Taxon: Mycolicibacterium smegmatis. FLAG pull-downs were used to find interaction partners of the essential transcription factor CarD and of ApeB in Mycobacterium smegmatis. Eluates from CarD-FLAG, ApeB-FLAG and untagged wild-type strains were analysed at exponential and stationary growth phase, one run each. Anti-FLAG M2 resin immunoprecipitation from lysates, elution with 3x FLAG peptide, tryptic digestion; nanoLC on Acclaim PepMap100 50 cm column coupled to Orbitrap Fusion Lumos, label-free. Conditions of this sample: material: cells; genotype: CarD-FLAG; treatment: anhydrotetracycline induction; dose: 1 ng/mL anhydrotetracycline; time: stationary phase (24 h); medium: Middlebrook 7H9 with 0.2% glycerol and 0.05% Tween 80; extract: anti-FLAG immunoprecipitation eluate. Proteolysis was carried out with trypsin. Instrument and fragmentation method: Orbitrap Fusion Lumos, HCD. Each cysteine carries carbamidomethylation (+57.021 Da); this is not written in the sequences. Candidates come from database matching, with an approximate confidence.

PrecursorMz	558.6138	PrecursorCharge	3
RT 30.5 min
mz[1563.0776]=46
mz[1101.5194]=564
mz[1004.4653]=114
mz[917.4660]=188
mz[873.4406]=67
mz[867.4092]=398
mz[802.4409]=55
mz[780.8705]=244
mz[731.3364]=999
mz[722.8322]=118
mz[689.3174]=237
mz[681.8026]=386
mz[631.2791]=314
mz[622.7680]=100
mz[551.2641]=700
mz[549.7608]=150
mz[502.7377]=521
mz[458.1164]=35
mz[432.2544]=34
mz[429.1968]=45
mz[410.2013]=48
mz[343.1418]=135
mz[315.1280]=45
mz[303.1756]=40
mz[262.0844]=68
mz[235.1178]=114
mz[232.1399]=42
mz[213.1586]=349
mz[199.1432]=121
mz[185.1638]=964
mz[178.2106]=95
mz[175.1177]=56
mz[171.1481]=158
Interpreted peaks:
175.12,y1 +R
232.14,y2 +G
867.41,y7
1004.47,y8 +H
502.74,y8^2
1101.52,y9 +P
551.26,y9^2
631.28,y10^2 +C
681.80,y11^2 +T
731.34,y12^2 +V
780.87,y13^2 +V
213.16,b2 +IV
622.77,y10-NH3^2
185.16,a2
171.15,int. VV-CO
199.14,int. VV
235.12,int. PH
262.08,int. TC
Candidate: IVVTCPHCFNTIGR
Match probability: 99%
Mass error: +1.1 ppm | Backbone bonds with an ion: 9 of 13 | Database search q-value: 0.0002 | Protein: Iron-sulfur-binding reductase (MSMEI_0673, I7FE09) | Position in protein: 577-590 | Protein's organism: Mycolicibacterium smegmatis | Neutral mass: 1672.820 Da | Residues the ladder does not order: C8-I12